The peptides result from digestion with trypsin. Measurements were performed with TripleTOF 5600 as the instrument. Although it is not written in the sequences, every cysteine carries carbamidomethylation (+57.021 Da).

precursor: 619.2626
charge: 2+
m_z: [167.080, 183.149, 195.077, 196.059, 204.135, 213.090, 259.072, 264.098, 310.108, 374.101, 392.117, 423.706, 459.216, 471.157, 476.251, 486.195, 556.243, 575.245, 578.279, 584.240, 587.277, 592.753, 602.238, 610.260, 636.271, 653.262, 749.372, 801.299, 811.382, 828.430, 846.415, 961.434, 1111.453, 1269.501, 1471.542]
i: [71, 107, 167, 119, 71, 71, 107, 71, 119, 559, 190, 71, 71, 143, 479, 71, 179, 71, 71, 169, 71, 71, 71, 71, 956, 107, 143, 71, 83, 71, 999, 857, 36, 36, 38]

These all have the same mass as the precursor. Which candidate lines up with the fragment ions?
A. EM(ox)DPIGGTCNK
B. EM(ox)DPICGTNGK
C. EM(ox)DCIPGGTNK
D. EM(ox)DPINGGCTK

Best fit: B

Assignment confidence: 0.99
What each peak is:
y_8+	846.42
y_6+	636.27
y_9+	961.43
b_3-H2O+	374.10
y_5+	476.25
b_3+	392.12
b_5-H2O+	584.24
b_4-H2O+	471.16
y_7+	749.37
b_2-H2O+	259.07
y_2+	204.14
y_8++	423.71
y_5-NH3+	459.22
b_5+	602.24
precursor-H2O++	610.26
b_7-H2O+	801.30